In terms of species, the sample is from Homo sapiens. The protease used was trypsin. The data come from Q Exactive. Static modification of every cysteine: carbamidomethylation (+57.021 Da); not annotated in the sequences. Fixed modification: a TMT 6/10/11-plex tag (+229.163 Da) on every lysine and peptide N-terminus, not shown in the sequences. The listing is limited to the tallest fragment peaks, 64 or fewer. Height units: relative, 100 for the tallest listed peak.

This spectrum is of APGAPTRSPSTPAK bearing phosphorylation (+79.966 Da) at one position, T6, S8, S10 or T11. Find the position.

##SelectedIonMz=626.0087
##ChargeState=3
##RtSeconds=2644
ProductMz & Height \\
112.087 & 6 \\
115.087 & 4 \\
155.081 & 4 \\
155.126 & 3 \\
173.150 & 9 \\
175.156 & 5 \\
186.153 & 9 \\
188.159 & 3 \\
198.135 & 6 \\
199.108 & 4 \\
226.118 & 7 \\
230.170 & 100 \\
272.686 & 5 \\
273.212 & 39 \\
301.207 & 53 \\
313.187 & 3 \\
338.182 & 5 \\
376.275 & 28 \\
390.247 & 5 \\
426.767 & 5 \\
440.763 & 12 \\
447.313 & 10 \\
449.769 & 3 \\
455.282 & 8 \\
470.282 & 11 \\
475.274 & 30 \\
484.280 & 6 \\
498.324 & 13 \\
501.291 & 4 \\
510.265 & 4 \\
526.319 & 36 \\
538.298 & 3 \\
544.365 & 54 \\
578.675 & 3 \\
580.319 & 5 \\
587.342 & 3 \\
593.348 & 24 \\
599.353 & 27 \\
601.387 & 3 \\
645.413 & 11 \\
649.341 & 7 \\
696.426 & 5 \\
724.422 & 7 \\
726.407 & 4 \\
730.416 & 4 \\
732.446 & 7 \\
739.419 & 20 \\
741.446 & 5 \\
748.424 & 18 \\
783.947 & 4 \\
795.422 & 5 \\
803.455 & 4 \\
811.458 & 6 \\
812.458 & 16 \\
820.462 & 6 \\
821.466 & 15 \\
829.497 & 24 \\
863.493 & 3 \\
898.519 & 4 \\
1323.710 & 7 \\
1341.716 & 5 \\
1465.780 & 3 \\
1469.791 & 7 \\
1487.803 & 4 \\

So it is S8: APGAPTRS(+79.97)PSTPAK. Take b7 2+ at 440.763 and b6 at 724.422: this evidence fits S8 and not T6. Checked against y5 at 732.446 and y6 at 829.497: S8 fits, no fit for S10. For y4 at 645.413, y5 at 732.446 and y6 at 829.497, S8 gives a match and placement on T11 gives none.

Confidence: very strong, 99%
Fragment assignments: tag ion at 230.170, y3 at 544.365, b1 at 301.207, a1 at 273.212, b4 at 526.319, b8-H3PO4 2+ at 475.274, y1 at 376.275, y6 at 829.497, precursor-H3PO4 3+ at 593.348, y13-H3PO4 2+ at 739.419, a4 at 498.324, b7 2+ at 440.763, y4 at 645.413, y2 at 447.313, b3 at 455.282, int. PGA at 226.118, y5 at 732.446, b6 at 724.422, imm. R-NH3 at 112.087, y3 2+ at 272.686, a6 at 696.426, int. PGAPTR at 580.319, int. PG at 155.081, y7-H3PO4 at 898.519, int. PT at 199.108, b7-NH3 at 863.493